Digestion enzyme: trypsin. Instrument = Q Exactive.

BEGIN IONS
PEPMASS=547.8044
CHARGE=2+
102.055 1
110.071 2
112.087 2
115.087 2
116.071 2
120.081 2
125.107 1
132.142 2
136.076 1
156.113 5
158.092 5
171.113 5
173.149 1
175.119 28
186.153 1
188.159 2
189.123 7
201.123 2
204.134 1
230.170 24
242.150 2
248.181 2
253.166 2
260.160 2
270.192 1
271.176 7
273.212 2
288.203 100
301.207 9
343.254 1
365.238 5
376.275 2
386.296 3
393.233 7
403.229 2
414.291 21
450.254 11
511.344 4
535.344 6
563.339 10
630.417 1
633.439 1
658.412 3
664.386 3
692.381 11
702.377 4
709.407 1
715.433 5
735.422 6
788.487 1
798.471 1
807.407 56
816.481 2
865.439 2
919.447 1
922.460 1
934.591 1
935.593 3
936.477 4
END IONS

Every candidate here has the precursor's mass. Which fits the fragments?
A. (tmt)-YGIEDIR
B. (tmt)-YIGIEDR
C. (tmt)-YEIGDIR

Pick A, (tmt)-YGIEDIR.

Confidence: high
Assignments:
- imm. E, 102.055
- imm. R-NH3, 112.087
- imm. Y, 136.076
- y1-NH3, 158.092
- internal GI, 171.113
- y1, 175.119
- whole tag, 230.170
- y2-H2O, 270.192
- y2-NH3, 271.176
- y2, 288.203
- a1, 365.238
- b1, 393.233
- y3, 403.229
- b2, 450.254
- a3, 535.344
- b3, 563.339
- a4, 664.386
- b4, 692.381
- y6, 702.377
- b5, 807.407